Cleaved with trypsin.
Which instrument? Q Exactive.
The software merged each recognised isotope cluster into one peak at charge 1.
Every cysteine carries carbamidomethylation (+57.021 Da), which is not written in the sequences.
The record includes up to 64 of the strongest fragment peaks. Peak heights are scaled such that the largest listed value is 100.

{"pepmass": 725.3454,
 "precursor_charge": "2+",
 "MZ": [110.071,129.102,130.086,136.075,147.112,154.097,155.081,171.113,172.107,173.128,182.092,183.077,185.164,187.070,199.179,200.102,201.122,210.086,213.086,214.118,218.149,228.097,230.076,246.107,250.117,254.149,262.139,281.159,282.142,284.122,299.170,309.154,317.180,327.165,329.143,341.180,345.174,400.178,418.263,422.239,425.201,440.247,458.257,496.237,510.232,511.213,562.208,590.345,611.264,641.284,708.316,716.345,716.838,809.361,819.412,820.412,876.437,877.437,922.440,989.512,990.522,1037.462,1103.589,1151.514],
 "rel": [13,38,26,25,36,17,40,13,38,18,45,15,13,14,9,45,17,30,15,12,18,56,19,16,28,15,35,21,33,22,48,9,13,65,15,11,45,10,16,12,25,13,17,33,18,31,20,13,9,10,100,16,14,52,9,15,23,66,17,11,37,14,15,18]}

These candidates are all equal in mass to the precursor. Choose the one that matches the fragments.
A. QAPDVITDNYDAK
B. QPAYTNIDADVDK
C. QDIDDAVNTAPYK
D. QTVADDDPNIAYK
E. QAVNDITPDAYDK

Option E. Count the b and y ions that match: 4 for A, 2 for B, 1 for C, 2 for D and 11 for E.

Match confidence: very strong, 99%
Identified fragments: y6 708.316; y7 809.361; b3 299.170; b2 200.102; b2-H2O 182.092; a2 172.107; y1-H2O 129.102; y1 147.112; y2 262.139; b3-NH3 282.142; y4 496.237; b5-NH3 511.213; y1-NH3 130.086; y3 425.201; Y immonium 136.075; int. PDA 284.122; b3-H2O 281.159; int. PDAYD 562.208; int. ND 230.076; b5-H2O 510.232; y10 1151.514; y8 922.440; b2-NH3 183.077; int. VND 329.143; int. PD 213.086; int. DA 187.070; int. AV 171.113; int. VN 214.118; int. AVND 400.178; y5 611.264